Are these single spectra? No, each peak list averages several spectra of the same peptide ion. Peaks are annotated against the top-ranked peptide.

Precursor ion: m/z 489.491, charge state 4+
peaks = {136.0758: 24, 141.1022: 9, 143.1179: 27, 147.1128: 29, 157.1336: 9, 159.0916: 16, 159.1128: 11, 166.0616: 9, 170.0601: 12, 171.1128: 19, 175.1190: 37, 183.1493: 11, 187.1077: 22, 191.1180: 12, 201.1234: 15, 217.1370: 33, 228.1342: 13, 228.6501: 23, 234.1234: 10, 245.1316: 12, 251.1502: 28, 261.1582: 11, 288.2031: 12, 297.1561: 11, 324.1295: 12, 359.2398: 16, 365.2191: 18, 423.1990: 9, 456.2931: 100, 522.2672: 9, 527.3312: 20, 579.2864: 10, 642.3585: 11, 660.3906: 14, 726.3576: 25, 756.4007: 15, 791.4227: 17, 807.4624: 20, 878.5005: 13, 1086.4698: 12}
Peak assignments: y(1) at 175.1190; y(2) at 288.2031; y(3) at 359.2398; y(4) at 456.2931; y(4)++ at 228.6501; y(5) at 527.3312; y(6) at 642.3585; y(7) at 756.4007; b(3) at 324.1295; b(4) at 423.1990; b(5) at 522.2672; b(6) at 579.2864; b(7) at 726.3576; b(11) at 1086.4698; int GI-CO at 143.1179; int GI at 171.1128; int IN at 228.1342
Candidate: EGHVVGFMGDGINDAPALR - high
PTMs: none
Chemical formula: C84H131N25O27S
Share of listed intensity explained: 50%
Backbone bonds with an ion: 13 of 18

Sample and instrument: The specimen is from Escherichia coli. These are HCD spectra.